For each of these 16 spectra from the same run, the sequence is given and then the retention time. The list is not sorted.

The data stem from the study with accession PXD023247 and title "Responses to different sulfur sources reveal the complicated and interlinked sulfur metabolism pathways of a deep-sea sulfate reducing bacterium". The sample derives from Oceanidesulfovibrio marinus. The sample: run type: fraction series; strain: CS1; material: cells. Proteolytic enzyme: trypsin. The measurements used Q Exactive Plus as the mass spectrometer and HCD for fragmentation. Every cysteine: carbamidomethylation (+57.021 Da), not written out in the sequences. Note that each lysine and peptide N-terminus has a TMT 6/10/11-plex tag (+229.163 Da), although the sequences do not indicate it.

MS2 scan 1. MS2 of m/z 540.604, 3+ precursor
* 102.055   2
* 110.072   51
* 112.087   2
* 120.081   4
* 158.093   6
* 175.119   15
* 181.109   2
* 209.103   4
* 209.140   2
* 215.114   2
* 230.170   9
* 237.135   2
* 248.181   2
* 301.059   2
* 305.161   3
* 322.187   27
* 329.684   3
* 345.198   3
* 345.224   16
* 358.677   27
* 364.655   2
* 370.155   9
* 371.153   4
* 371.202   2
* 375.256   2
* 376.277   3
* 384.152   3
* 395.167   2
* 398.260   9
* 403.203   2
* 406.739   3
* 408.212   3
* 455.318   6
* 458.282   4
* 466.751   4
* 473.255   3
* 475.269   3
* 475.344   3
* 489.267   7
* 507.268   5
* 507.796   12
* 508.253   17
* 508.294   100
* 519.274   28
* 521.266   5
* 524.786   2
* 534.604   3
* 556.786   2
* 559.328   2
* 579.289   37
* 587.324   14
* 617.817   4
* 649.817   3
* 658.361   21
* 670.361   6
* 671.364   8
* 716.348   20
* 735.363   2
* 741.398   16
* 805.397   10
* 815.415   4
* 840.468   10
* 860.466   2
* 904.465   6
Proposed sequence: DLEAM[+15.9949]VHAGEFR, probability 0.90
Peak annotations: y1 175.119 | y2 322.187 | y4 508.253 | y5 579.289 | y6 716.348 | y6^2+ 358.677 | y7 815.415 | y7^2+ 408.212 | b1 345.198 | b2 458.282 | b3 587.324 | b4 658.361 | b5 805.397 | b6 904.465 | b7^2+ 521.266 | b8^2+ 556.786 | b10^2+ 649.817 | y1-NH3 158.093 | y2-NH3 305.161 | b5-CH4SO 741.398 | b6-CH4SO 840.468 | a3 559.328 | parent-CH4SO^3+ 519.274 | parent-H2O^3+ 534.604 | internal HA-CO 181.109 | internal HA 209.103 | internal VH-CO 209.140 | internal VH 237.135 | internal HAGE 395.167 | immonium E 102.055 | immonium H 110.072 | immonium R-NH3 112.087 | immonium F 120.081 | tag ion 230.170
RT (min): 26.0

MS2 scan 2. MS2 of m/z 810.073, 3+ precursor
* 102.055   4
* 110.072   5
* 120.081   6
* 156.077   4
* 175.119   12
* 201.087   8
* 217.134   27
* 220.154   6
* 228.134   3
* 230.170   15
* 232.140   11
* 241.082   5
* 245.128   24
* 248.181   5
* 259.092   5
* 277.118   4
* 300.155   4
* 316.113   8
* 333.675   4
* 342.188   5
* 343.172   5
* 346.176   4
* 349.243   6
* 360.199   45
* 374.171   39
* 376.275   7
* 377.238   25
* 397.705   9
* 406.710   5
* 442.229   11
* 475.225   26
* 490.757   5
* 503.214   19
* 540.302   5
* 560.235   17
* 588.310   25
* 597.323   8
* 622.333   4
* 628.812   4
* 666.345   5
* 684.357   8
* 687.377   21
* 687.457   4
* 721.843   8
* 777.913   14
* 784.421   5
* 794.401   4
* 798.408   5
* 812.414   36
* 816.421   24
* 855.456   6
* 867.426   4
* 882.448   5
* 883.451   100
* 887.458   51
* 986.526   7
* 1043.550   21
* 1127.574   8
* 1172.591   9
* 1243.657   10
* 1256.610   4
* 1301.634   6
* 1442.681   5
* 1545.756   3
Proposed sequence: FYGSQAPFEEGVAEVLDQGR, probability 0.99
Peak annotations: y1 175.119 | y2 232.140 | y3 360.199 | y4 475.225 | y5 588.310 | y6 687.377 | y7 816.421 | y8 887.458 | y9 986.526 | y10 1043.550 | y11 1172.591 | y12 1301.634 | y14 1545.756 | b1 377.238 | b2 540.302 | b3 597.323 | b4 684.357 | b5 812.414 | b6 883.451 | b8 1127.574 | b9 1256.610 | b11 1442.681 | y3-H2O 342.188 | y3-NH3 343.172 | y7-H2O 798.408 | b4-H2O 666.345 | b5-H2O 794.401 | a1 349.243 | a5 784.421 | a6 855.456 | internal AE 201.087 | internal PF-CO 217.134 | internal GVA 228.134 | internal EE-H2O 241.082 | internal PF 245.128 | internal EE 259.092 | internal FE 277.118 | internal VAE 300.155 | internal EEG 316.113 | internal PFE 374.171 | internal PFEE 503.214 | internal PFEEG 560.235 | immonium E 102.055 | immonium F 120.081 | tag ion 230.170
RT (min): 53.6

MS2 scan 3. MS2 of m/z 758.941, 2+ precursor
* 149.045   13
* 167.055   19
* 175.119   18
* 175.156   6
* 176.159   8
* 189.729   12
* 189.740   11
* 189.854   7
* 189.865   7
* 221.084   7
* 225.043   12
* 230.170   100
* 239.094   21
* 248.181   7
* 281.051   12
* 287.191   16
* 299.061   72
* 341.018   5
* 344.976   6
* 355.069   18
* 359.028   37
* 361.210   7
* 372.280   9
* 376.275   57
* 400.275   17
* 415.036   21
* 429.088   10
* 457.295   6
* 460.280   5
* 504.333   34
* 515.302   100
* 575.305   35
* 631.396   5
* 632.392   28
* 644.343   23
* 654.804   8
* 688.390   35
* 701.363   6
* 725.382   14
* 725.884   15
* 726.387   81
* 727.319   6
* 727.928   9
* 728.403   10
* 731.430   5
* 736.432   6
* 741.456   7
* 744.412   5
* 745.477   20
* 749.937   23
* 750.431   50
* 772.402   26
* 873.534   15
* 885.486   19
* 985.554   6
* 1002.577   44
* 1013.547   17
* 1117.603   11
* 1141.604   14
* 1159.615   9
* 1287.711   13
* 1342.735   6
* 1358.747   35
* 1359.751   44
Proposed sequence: GLDEQLQQK, probability 0.99
Peak annotations: y1 376.275 | y2 504.333 | y3 632.392 | y4 745.477 | y5 873.534 | y6 1002.577 | y7 1117.603 | b1 287.191 | b2 400.275 | b3 515.302 | b4 644.343 | b5 772.402 | b6 885.486 | b7 1013.547 | b8 1141.604 | y6-NH3 985.554 | a2 372.280 | a5 744.412 | parent-H2O^2+ 749.937 | parent-NH3^2+ 750.431 | tag ion 230.170
RT (min): 25.4

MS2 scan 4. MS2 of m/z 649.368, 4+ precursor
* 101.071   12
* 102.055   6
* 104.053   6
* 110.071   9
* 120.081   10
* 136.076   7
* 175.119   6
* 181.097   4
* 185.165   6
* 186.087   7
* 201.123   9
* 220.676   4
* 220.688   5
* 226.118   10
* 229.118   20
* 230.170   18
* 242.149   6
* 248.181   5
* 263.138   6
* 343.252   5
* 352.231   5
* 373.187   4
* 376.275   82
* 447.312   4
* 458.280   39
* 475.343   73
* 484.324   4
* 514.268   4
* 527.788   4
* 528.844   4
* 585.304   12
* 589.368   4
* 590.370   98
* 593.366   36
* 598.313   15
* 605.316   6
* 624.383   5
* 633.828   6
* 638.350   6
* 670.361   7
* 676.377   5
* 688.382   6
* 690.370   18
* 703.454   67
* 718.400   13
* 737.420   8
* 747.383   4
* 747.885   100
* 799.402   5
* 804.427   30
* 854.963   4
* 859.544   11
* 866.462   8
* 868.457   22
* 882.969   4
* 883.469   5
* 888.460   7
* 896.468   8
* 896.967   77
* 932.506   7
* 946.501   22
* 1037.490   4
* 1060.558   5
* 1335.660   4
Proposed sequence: IDPDEVRDPIDLQGVIDVK, probability 0.99
Peak annotations: y1 376.275 | y2 475.343 | y3 590.370 | y4 703.454 | y4^2+ 352.231 | y6 859.544 | b1 343.252 | b2 458.280 | b4 670.361 | b5 799.402 | b7^2+ 527.788 | b8^2+ 585.304 | b9^2+ 633.828 | b10^2+ 690.370 | b11^2+ 747.885 | b12^2+ 804.427 | b13^2+ 868.457 | b14^2+ 896.967 | b15^2+ 946.501 | b17^2+ 1060.558 | b14-NH3^2+ 888.460 | internal QG 186.087 | internal EV-CO 201.123 | internal EV 229.118 | internal LQ 242.149 | immonium Q 101.071 | immonium E 102.055 | tag ion 230.170
RT (min): 51.3

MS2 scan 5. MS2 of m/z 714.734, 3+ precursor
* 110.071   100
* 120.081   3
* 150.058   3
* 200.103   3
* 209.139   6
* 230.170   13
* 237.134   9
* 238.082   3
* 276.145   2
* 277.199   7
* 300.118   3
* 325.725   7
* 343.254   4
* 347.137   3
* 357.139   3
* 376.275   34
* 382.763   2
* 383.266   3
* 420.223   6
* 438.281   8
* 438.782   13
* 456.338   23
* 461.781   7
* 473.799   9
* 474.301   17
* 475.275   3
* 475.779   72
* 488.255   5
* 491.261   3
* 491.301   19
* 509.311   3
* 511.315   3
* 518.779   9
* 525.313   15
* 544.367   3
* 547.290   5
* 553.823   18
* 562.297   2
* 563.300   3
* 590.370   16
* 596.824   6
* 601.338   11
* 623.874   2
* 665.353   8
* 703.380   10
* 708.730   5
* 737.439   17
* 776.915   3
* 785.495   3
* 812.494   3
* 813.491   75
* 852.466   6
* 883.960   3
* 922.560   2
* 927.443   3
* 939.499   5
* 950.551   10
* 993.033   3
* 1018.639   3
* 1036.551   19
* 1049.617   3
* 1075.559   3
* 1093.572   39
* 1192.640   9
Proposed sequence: EEILVHVGPSDFVDK, probability 0.99
Peak annotations: y1 376.275 | y2 491.301 | y3 590.370 | y4 737.439 | y5 852.466 | y6 939.499 | y7 1036.551 | y7^2+ 518.779 | y8 1093.572 | y8^2+ 547.290 | y9 1192.640 | y9^2+ 596.824 | y10^2+ 665.353 | b2 488.255 | b3 601.338 | b5 813.491 | b6 950.551 | b6^2+ 475.779 | b7 1049.617 | b7^2+ 525.313 | b8^2+ 553.823 | b11^2+ 703.380 | b12^2+ 776.915 | b14^2+ 883.960 | y8-H2O 1075.559 | a5 785.495 | a6 922.560 | parent-H2O^3+ 708.730 | internal VH-CO 209.139 | internal VH 237.134 | internal PSD 300.118 | internal GPSD 357.139 | immonium H 110.071 | immonium F 120.081 | tag ion 230.170
RT (min): 44.0

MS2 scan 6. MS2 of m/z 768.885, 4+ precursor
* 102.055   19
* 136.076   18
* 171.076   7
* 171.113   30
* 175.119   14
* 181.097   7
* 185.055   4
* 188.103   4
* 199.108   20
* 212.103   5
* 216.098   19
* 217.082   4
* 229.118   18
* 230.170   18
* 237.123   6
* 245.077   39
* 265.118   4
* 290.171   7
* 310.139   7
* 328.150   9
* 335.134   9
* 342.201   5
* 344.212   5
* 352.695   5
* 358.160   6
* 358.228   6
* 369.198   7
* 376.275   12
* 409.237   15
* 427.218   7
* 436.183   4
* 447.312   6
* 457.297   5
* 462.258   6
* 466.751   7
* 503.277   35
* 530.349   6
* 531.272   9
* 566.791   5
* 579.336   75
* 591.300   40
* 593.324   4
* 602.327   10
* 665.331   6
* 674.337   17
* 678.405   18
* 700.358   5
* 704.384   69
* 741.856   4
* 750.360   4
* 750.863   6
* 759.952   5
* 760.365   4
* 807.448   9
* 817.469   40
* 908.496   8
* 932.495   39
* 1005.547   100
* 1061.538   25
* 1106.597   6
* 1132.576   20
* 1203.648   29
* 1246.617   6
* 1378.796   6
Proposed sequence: TMELLDEANTSTYGNPTPTEVPLGHR, probability 0.99
Peak annotations: y1 175.119 | y3 369.198 | y5 579.336 | y5^2+ 290.171 | y6 678.405 | y7 807.448 | y8 908.496 | y9 1005.547 | y9^2+ 503.277 | y10 1106.597 | y11 1203.648 | y11^2+ 602.327 | b2 462.258 | b3 591.300 | b4 704.384 | b5 817.469 | b6 932.495 | b7 1061.538 | b8 1132.576 | b9 1246.617 | y11-H2O^2+ 593.324 | internal LG 171.113 | internal PT-H2O 181.097 | internal NT-CO 188.103 | internal PT 199.108 | internal NP 212.103 | internal NT 216.098 | internal DE-CO 217.082 | internal LD 229.118 | internal TY-CO 237.123 | internal DE 245.077 | internal TY 265.118 | internal PTE-H2O 310.139 | internal PTE 328.150 | internal YGN 335.134 | internal LLD 342.201 | internal LDE 358.160 | internal PTEV 427.218 | internal TYGN 436.183 | immonium E 102.055 | immonium Y 136.076 | tag ion 230.170
RT (min): 42.2

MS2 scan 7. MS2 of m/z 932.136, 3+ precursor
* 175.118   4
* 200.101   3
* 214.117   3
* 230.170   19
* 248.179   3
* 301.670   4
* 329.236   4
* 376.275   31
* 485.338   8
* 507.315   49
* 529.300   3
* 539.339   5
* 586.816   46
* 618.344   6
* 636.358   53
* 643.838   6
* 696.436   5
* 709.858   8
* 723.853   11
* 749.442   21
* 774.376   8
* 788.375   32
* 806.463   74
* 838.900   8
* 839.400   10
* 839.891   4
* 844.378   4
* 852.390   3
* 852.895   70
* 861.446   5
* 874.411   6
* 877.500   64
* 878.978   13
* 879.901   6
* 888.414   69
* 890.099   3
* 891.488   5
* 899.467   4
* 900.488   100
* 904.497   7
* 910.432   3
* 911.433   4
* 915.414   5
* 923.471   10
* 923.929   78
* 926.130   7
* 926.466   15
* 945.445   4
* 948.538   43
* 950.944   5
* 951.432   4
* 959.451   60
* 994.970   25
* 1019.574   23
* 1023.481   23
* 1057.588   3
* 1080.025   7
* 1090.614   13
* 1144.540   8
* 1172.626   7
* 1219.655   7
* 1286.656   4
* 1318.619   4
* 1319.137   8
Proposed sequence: VRPNPTYDNCEEAAAAGLEMK, probability 0.99
Peak annotations: y1 376.275 | y2 507.315 | y3 636.358 | y4 749.442 | y5 806.463 | y6 877.500 | y7 948.538 | y8 1019.574 | y9 1090.614 | y10 1219.655 | b1 329.236 | b2 485.338 | b4 696.436 | b7^2+ 529.300 | b8 1172.626 | b8^2+ 586.816 | b9 1286.656 | b9^2+ 643.838 | b10^2+ 723.853 | b11^2+ 788.375 | b12^2+ 852.895 | b13^2+ 888.414 | b14^2+ 923.929 | b15^2+ 959.451 | b16^2+ 994.970 | b17^2+ 1023.481 | b18^2+ 1080.025 | b19^2+ 1144.540 | y3-H2O 618.344 | b12-NH3^2+ 844.378 | b13-NH3^2+ 879.901 | b14-NH3^2+ 915.414 | parent-H2O^3+ 926.130 | parent-NH3^3+ 926.466 | internal AAG 200.101 | internal AAA 214.117 | tag ion 230.170
RT (min): 32.6

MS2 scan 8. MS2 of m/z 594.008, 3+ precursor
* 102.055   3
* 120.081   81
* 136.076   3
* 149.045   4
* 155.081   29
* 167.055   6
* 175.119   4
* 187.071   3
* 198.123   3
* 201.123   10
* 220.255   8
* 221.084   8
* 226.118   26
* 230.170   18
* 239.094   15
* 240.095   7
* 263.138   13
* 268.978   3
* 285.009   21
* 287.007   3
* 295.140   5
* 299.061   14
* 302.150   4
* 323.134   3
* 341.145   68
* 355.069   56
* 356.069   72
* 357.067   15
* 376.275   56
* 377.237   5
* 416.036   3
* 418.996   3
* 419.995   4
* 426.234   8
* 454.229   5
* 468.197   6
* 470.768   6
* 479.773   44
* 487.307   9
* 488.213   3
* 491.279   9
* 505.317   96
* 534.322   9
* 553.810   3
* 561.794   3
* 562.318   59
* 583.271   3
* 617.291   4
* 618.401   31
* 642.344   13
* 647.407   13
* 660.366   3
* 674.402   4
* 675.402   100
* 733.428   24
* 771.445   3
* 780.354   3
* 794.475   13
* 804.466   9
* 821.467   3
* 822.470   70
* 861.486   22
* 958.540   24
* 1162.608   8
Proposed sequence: FNALFPGADIEK, probability 0.99
Peak annotations: y1 376.275 | y2 505.317 | y3 618.401 | y4 733.428 | y5 804.466 | y6 861.486 | y7 958.540 | y7^2+ 479.773 | b1 377.237 | b2 491.279 | b3 562.318 | b4 675.402 | b5 822.470 | b9 1162.608 | y2-H2O 487.307 | y7-H2O^2+ 470.768 | a3 534.322 | a4 647.407 | a5 794.475 | internal PG 155.081 | internal AD 187.071 | internal PGA 226.118 | internal FPG 302.150 | internal PGAD 341.145 | internal PGADI 454.229 | internal PGADIE 583.271 | immonium E 102.055 | immonium F 120.081 | tag ion 230.170
RT (min): 52.1

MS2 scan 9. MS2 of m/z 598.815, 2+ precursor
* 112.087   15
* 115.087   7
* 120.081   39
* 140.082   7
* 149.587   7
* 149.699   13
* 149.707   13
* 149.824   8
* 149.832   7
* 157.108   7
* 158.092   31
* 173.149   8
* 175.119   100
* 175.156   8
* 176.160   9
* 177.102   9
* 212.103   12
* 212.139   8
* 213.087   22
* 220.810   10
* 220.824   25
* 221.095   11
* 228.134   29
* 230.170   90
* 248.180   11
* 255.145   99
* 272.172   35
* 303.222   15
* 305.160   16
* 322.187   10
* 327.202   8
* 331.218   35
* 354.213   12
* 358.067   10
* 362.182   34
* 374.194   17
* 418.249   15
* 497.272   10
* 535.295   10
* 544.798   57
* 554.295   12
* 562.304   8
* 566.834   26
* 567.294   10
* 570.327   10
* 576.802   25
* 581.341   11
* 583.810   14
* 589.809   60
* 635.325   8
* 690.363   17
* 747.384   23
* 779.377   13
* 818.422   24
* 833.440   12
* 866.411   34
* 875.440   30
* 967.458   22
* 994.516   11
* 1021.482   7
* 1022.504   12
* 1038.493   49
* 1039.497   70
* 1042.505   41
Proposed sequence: TSGSQGAGFR, probability 0.99
Peak annotations: y1 175.119 | y2 322.187 | y6 635.325 | y8 779.377 | y9 866.411 | b1 331.218 | b2 418.249 | b4 562.304 | b5 690.363 | b6 747.384 | b7 818.422 | b8 875.440 | b9 1022.504 | y1-H2O 157.108 | y1-NH3 158.092 | y2-NH3 305.160 | y3-NH3 362.182 | a1 303.222 | a9 994.516 | parent-H2O^2+ 589.809 | immonium R-NH3 112.087 | immonium F 120.081 | tag ion 230.170
RT (min): 10.6

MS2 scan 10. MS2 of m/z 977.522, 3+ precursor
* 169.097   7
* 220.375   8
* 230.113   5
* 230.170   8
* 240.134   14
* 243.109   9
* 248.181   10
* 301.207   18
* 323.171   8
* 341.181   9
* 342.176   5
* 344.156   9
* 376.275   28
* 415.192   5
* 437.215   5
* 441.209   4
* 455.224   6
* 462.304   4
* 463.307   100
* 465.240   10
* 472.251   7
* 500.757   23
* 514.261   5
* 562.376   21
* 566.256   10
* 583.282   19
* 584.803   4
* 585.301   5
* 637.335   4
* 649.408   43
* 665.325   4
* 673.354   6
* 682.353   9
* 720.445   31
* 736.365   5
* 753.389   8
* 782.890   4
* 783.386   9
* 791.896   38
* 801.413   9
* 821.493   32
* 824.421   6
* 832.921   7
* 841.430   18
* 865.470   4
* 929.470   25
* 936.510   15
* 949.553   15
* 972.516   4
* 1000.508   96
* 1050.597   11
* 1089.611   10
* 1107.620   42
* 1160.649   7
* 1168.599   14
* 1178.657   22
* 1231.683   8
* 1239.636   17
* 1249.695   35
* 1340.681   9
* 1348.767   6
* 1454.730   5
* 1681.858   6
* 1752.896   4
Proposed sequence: APM[+15.9949]QQQAPAATNQVAAGTQTASVSK, probability 0.99
Peak annotations: y1 376.275 | y2 463.307 | y3 562.376 | y4 649.408 | y5 720.445 | y6 821.493 | y7 949.553 | y8 1050.597 | y9 1107.620 | y10 1178.657 | y11 1249.695 | y12 1348.767 | b1 301.207 | b4 673.354 | b5 801.413 | b6 929.470 | b7 1000.508 | b9 1168.599 | b10 1239.636 | b11 1340.681 | b12 1454.730 | b14 1681.858 | b15 1752.896 | y9-H2O 1089.611 | y10-H2O 1160.649 | y11-H2O 1231.683 | b6-CH4SO 865.470 | b7-CH4SO 936.510 | a7 972.516 | internal AP 169.097 | internal TQ 230.113 | internal APA 240.134 | internal NQ 243.109 | internal PAAT 341.181 | internal NQV 342.176 | internal TNQ 344.156 | internal ATNQ 415.192 | internal PAATN 455.224 | internal PAATNQ 583.282 | tag ion 230.170
RT (min): 23.6

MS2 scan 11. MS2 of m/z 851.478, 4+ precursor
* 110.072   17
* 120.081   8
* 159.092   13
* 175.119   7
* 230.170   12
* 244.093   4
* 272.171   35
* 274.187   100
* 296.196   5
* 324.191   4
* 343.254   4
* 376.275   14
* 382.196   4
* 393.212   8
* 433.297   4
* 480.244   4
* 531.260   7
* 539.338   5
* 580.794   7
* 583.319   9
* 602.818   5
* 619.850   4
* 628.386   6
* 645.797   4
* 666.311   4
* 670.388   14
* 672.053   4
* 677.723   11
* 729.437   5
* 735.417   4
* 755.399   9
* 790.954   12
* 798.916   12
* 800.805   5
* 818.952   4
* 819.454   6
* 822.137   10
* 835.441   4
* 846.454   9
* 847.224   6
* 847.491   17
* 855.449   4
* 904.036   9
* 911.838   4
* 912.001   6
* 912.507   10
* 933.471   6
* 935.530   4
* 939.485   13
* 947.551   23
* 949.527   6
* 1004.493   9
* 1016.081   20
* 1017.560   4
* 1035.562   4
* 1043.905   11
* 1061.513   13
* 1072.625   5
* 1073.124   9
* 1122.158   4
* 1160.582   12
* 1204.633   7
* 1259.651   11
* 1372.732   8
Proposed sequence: LGVETCDGVVIHSLIGNLKPGDIPADVR, probability 0.99
Peak annotations: y1 175.119 | y2 274.187 | y6 670.388 | y7^2+ 393.212 | y9 939.485 | y13^2+ 790.954 | y14^2+ 847.491 | y15^2+ 904.036 | y16^2+ 947.551 | y17^2+ 1016.081 | y17^3+ 677.723 | y18^2+ 1072.625 | y19^2+ 1122.158 | b1 343.254 | b4 628.386 | b5 729.437 | b7 1004.493 | b8 1061.513 | b9 1160.582 | b10 1259.651 | b11 1372.732 | b12^2+ 755.399 | b13^2+ 798.916 | b15^2+ 912.001 | b19^3+ 822.137 | b22^3+ 911.838 | b23^3+ 949.527 | b26^3+ 1043.905 | b14-H2O^2+ 846.454 | parent-NH3^4+ 847.224 | internal PGDIP 480.244 | immonium H 110.072 | tag ion 230.170 | b15^2+ M+1 912.507 | y18^2+ M+1 1073.124
RT (min): 52.7

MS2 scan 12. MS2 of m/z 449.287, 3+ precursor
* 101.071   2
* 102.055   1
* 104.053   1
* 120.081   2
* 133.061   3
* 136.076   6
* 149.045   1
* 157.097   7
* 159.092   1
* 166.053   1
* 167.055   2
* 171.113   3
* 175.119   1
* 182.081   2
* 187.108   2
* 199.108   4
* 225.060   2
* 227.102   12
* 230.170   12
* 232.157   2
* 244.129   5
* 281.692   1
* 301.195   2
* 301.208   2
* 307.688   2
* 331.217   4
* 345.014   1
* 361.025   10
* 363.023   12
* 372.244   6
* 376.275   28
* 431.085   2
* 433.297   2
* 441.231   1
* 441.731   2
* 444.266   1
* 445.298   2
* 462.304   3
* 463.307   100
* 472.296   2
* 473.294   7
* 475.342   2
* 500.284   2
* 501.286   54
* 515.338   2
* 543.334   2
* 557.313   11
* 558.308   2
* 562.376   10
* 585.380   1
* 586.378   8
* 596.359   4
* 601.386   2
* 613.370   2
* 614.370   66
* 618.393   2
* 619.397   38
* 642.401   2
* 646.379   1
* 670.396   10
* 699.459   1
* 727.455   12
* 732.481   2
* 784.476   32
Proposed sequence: AAELLGVSK, probability 0.99
Peak annotations: y1 376.275 | y2 463.307 | y2^2+ 232.157 | y3 562.376 | y3^2+ 281.692 | y4 619.397 | y5 732.481 | b1 301.208 | b2 372.244 | b3 501.286 | b4 614.370 | b5 727.455 | b6 784.476 | y2-H2O 445.298 | y4-H2O 601.386 | y4-H2O^2+ 301.195 | b4-H2O 596.359 | a3 473.294 | a4 586.378 | a5 699.459 | internal GV 157.097 | internal LG 171.113 | internal VS 187.108 | internal GVS 244.129 | immonium E 102.055 | tag ion 230.170
RT (min): 37.8

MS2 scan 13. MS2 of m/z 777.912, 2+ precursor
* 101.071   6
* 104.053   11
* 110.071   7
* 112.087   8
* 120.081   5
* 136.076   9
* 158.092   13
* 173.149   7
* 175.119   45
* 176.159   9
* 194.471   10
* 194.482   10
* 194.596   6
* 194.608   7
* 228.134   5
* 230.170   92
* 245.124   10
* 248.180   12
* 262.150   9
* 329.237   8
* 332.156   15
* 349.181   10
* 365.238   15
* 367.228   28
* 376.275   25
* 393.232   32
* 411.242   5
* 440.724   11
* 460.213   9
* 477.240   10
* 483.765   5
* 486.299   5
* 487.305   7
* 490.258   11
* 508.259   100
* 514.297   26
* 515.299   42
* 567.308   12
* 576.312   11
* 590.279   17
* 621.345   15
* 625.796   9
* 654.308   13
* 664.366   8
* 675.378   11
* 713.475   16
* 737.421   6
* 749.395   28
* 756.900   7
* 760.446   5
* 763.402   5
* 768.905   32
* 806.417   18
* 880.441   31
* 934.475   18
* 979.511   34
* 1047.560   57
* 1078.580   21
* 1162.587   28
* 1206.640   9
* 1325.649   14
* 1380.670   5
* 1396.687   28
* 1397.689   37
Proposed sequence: YDLQMVVQSSR, probability 0.99
Peak annotations: y1 175.119 | y2 262.150 | y3 349.181 | y4 477.240 | y5 576.312 | y6 675.378 | y7 806.417 | y8 934.475 | y9 1047.560 | y10 1162.587 | b1 393.232 | b2 508.259 | b3 621.345 | b4 749.395 | b5 880.441 | b6 979.511 | b7 1078.580 | b8 1206.640 | y1-NH3 158.092 | y2-NH3 245.124 | y3-NH3 332.156 | y4-NH3 460.213 | a1 365.238 | parent-H2O^2+ 768.905 | internal VQ 228.134 | immonium Q 101.071 | immonium M 104.053 | immonium R-NH3 112.087 | immonium Y 136.076 | tag ion 230.170
RT (min): 36.7

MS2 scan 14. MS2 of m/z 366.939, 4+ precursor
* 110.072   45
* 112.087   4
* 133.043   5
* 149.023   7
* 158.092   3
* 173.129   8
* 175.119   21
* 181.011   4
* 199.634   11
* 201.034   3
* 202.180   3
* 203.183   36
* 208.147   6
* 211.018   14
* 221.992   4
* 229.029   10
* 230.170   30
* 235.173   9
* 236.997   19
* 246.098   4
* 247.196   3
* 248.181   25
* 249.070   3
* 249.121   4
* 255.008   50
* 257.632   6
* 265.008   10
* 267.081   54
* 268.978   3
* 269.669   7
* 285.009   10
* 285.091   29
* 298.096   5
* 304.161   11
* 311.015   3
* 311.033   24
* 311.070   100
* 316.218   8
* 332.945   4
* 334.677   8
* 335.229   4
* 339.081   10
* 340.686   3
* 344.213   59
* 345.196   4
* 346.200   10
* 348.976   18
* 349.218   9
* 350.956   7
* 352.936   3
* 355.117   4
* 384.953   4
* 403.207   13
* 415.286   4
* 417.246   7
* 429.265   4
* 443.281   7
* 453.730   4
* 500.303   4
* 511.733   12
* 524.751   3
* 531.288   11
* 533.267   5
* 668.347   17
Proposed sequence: NVGCHHNIER, probability 0.99
Peak annotations: y1 175.119 | y2 304.161 | y3 417.246 | y4 531.288 | y5 668.347 | y5^2+ 334.677 | y6^2+ 403.207 | y8^2+ 511.733 | b1 344.213 | b2 443.281 | b3 500.303 | b7^2+ 524.751 | y1-NH3 158.092 | y4-NH3^2+ 257.632 | a1 316.218 | a2 415.286 | internal GCH 355.117 | immonium H 110.072 | immonium R-NH3 112.087 | immonium C(cam) 133.043 | tag ion 230.170
RT (min): 5.6

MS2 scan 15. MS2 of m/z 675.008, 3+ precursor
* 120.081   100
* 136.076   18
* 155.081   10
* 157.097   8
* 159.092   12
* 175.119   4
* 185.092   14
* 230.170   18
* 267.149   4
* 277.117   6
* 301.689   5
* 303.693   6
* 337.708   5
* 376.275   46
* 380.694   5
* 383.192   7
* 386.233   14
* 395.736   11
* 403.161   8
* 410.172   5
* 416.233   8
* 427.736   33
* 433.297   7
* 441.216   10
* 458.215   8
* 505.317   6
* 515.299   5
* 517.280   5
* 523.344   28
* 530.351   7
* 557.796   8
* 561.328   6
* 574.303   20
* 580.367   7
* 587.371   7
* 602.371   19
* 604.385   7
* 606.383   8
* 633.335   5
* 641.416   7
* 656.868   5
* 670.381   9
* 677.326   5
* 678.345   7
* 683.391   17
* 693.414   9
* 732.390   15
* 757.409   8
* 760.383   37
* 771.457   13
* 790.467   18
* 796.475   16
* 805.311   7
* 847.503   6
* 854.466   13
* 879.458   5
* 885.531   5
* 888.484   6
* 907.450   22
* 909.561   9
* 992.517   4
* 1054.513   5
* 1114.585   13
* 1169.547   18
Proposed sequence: ADTGWFFDPSM[+15.9949]FK, probability 0.99
Peak annotations: y1 376.275 | y2 523.344 | y3 670.381 | y4 757.409 | y5 854.466 | y5^2+ 427.736 | b2 416.233 | b3 517.280 | b4 574.303 | b5 760.383 | b6 907.450 | b7 1054.513 | b8 1169.547 | y3-CH4SO 606.383 | y4-CH4SO 693.414 | y5-CH4SO 790.467 | y5-CH4SO^2+ 395.736 | a5 732.390 | a6 879.458 | internal PS-CO 157.097 | internal PS 185.092 | internal FFD 410.172 | immonium F 120.081 | immonium W 159.092 | tag ion 230.170
Apparently also in the isolation window: GDLPALLPGLDVAVNSSR (3+), giving y1 175.119 | b3 515.299 | y6 633.335 | b5 683.391 | b6 796.475 | b7 909.561 | y11 1114.585
RT (min): 55.6

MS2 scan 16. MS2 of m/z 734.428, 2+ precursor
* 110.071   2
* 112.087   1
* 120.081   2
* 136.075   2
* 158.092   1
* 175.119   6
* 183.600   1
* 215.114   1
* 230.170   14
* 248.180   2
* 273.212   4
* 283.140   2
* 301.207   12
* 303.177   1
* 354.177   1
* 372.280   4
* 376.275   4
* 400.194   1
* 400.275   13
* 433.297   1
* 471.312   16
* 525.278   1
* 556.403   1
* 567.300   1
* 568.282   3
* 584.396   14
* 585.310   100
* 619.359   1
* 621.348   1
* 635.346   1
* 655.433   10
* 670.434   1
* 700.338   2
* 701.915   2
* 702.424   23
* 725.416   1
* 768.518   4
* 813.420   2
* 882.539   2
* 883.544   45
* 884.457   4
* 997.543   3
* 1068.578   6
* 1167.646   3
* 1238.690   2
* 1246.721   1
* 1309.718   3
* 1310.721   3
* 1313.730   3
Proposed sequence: AVAIALDPANAGR, probability 0.99
Peak annotations: y1 175.119 | y3 303.177 | y6 585.310 | y7 700.338 | y8 813.420 | y9 884.457 | y10 997.543 | y11 1068.578 | y12 1167.646 | b1 301.207 | b2 400.275 | b3 471.312 | b4 584.396 | b5 655.433 | b6 768.518 | b7 883.544 | y1-NH3 158.092 | y2-NH3 215.114 | y4-NH3 400.194 | y6-NH3 568.282 | a1 273.212 | a2 372.280 | a4 556.403 | parent-H2O^2+ 725.416 | internal PAN 283.140 | internal PANA 354.177 | immonium R-NH3 112.087 | tag ion 230.170
RT (min): 36.8